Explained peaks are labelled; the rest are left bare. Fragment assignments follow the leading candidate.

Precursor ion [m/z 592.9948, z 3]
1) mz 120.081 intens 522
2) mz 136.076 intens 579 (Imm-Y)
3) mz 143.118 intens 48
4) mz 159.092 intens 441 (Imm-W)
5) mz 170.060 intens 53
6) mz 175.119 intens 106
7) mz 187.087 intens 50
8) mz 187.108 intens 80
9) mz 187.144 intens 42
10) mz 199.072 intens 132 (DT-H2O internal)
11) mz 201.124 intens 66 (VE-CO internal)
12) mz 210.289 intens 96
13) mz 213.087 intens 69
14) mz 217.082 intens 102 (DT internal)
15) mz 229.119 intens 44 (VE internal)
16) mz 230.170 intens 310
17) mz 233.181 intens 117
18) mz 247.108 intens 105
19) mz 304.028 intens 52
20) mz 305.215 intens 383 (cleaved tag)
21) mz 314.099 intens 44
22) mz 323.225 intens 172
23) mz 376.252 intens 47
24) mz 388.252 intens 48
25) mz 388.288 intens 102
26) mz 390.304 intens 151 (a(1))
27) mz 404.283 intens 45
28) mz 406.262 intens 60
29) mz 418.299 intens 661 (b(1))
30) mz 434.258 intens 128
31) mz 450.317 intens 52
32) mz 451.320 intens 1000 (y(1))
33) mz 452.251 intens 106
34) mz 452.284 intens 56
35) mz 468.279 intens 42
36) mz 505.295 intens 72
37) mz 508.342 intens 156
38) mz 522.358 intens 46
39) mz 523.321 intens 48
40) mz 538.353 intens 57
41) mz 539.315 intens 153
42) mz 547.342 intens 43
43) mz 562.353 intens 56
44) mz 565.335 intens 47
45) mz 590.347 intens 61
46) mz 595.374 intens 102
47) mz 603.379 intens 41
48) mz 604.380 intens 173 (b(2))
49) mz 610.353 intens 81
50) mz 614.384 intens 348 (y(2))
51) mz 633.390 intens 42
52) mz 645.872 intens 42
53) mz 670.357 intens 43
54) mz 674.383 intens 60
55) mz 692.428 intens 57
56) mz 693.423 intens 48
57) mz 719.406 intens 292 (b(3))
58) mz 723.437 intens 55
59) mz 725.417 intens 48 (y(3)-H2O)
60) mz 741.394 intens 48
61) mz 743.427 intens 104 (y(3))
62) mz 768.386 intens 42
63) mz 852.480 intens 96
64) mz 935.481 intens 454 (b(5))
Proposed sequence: [+304.2071]-LWDTDVEYK[+304.2071]
Estimated confidence: 99%
Mods: a TMTpro tag on the N-terminus and a TMTpro tag on K9 | Chemical formula: C70[13C]14H127N13[15N]4O24 | Calculated monoisotopic mass: 1775.9591 Da | Precursor mass error: +2.0 ppm | Matched intensity: 55% | Backbone bonds with an ion: 7 of 8 | From protein: Transducin beta-like protein 2 (Tbl2, A6J0E6) | Protein's organism: Rattus norvegicus | Stretches of unproven order: T4-D5

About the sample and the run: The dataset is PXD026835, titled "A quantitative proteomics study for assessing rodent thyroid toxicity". The sample under study is from Rattus norvegicus. The enzyme used for digestion was trypsin. Data were collected with HCD fragmentation on Q Exactive HF.